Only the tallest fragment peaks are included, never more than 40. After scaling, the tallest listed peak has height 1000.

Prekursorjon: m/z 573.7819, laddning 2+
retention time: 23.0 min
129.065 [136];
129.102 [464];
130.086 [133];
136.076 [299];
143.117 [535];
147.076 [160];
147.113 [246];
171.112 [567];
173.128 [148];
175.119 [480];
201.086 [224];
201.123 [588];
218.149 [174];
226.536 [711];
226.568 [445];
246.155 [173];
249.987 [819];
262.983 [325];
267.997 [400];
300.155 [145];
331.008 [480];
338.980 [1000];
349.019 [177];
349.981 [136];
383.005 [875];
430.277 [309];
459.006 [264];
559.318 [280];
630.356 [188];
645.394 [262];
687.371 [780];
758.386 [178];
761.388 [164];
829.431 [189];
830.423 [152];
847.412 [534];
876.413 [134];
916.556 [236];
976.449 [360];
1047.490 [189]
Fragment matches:
- 143.117: a(2)+
- 171.112: b(2)+
- 175.119: y(1)+
- 246.155: y(2)+
- 300.155: b(3)+
- 430.277: y(4)+
- 559.318: y(5)+
- 630.356: y(6)+
- 687.371: y(7)+
- 847.412: y(8)+
- 976.449: y(9)+
- 1047.490: y(10)+
Putative IDs: {"VAEC(+57.02)GAEALAR": 0.99}
Molecular formula: C46H79N15O17S
Precursor mass error: -0.6 ppm
Intensity explained: 32%
Neutral mass: 1145.549 Da
Specificity: one end was not made by the enzyme
Order taken from the database: A8-L9

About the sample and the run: Experimental condition: material: tomb wall material. The proteins were cleaved with trypsin. These are HCD spectra acquired on Orbitrap Exploris 480.